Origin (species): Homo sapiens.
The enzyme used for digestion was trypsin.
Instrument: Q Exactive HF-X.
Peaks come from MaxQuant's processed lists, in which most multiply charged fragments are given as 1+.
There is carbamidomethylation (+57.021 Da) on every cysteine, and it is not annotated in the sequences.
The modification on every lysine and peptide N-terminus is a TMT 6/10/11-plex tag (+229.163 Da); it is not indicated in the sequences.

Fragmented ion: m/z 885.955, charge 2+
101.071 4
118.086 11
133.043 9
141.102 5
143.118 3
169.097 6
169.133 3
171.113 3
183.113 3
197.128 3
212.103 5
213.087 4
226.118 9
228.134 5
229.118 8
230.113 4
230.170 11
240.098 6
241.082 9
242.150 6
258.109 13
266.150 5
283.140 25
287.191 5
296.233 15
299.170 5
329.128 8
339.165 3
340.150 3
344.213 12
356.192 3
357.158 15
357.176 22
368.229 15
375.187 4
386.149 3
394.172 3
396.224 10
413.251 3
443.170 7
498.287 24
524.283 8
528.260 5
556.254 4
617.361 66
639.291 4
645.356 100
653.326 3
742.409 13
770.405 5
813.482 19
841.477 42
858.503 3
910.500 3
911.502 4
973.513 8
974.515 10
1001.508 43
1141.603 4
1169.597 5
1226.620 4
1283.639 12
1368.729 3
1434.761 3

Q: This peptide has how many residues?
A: 16 amino acid residues.

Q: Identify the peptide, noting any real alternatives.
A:
#1 GGPGFPVCPAGGIQEV [99%]

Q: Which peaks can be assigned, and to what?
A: 101.071 immonium Q; 118.086 y1; 133.043 immonium C(cam); 141.102 int PA-CO; 143.118 int GI-CO; 169.097 int PA; 169.133 int PV-CO; 171.113 int GI; 197.128 int PV; 212.103 int GPG; 226.118 int PAG; 228.134 int GGI; 229.118 y2-H2O; 230.113 int QE-CO; 230.170 cleaved tag; 240.098 int QE-H2O; 242.150 int IQ; 258.109 int QE; 283.140 int PAGG; 287.191 b1; 299.170 int GIQ; 329.128 int CPA; 344.213 b2; 356.192 int GGIQ; 357.158 int PVC; 357.176 y3-H2O; 375.187 y3; 386.149 int CPAG; 396.224 int PAGGI; 498.287 b4; 524.283 int PAGGIQ; 617.361 a5; 645.356 b5; 742.409 b6; 770.405 y8; 813.482 a7; 841.477 b7; 973.513 a8; 1001.508 b8; 1141.603 a10; 1169.597 b10; 1226.620 b11; 1283.639 b12

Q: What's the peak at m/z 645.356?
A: m/z: 645.356 | Ion: b5 | Description: the first 5 residues (GGPGF), charge 1+